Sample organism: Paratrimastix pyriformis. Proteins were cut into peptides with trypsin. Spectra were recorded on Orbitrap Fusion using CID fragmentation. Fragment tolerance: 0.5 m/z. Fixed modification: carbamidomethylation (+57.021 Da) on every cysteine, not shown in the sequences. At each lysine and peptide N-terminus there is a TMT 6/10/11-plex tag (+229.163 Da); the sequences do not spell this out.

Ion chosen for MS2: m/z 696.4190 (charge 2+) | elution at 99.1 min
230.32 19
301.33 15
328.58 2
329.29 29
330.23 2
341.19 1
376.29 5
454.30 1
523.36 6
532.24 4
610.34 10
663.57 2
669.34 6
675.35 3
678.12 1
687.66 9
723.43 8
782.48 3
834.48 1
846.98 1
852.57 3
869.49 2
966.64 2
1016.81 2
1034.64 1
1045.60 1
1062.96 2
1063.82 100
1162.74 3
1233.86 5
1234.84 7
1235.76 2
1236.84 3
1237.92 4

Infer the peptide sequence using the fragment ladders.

From precursor m/z 696.4190 and charge 2+, the neutral mass comes to 1390.823 Da.

y series read C-terminus first; origin at water plus a proton (19.018):
y1 376.29: +357.27 = K(+229.16)
y3 610.34: +234.05 = tentatively A + Y, or F + S, or H + P, or M(+15.99) + S, order unknown
y4 723.43: +113.09 = L/I
y6 966.64: +243.21 = tentatively D + Q, or E + N, or G + W, or R + S, order unknown
y7 1063.82: +97.18 = P
From the end of the y ladder to the whole peptide (MH+): 328.01 = V with the terminal +229.16

From the N-terminus, the b series, with one proton (1.007) as its origin:
b1 329.29: +328.28 = V with the terminal +229.16
b ion 669.34: +340.05 = a gap that this step does not resolve
b ion 782.48: +113.14 = L/I
b ion 869.49: +87.01 = S
b ion 1016.81: +147.32 = F
From the last b ion to the whole peptide (MH+, less water): 357.01 = K(+229.16)

That gives VP{243.21}LSFK; these steps do not settle the rest. Each L may be isoleucine.

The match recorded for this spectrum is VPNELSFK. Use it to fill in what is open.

243.21 Da is NE, whose residues add up to 243.086.
Its calculated mass is 1390.823 Da, and the precursor gives 1390.823.

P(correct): 0.99
Peak annotations: 301.33 is a1, 329.29 is b1, 376.29 is y1, 532.24 is y7^2+, 610.34 is y3, 669.34 is b4, 687.66 is p-H2O^2+, 723.43 is y4, 782.48 is b5, 834.48 is y5-H2O, 869.49 is b6, 966.64 is y6, 1016.81 is b7, 1045.60 is y7-H2O, 1063.82 is y7